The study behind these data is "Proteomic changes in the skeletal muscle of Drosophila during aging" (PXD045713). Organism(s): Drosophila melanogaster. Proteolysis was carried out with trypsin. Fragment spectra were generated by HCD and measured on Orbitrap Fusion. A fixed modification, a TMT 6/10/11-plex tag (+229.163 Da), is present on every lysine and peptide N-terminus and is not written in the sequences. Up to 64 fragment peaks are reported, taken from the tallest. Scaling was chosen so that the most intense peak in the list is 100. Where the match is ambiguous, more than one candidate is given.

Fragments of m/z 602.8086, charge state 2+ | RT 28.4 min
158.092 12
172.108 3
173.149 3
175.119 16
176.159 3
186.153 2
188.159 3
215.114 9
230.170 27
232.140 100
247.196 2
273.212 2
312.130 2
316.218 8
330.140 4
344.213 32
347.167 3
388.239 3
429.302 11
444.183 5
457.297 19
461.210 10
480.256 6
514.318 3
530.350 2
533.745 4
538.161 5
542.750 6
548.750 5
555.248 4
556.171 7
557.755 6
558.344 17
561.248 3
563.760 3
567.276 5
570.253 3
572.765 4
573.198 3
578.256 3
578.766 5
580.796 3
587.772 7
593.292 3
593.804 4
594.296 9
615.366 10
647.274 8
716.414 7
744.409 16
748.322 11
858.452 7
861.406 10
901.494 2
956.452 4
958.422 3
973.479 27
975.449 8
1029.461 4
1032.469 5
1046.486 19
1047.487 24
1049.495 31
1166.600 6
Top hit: NLTGENDGR (confidence 0.99)
Formula: C45[13C]4H82N15[15N]O19
Calculated monoisotopic mass: 1203.6047 Da
Mass error: -1.7 ppm
Intensity explained: 65%
Cleavages seen: 8 of 8
Fragment ions:
232.140  y2
344.213  b1
230.170  whole tag
973.479  b7
457.297  b2
558.344  b3
744.409  b5
175.119  y1
158.092  y1-17
748.322  y7
429.302  a2
615.366  b4
461.210  y4
861.406  y8
594.296  precursor-17^2+
215.114  y2-17
647.274  y6
316.218  a1
716.414  a5
858.452  b6
444.183  y4-17
956.452  b7-17
593.804  precursor-18^2+
330.140  y3-17
347.167  y3
530.350  a3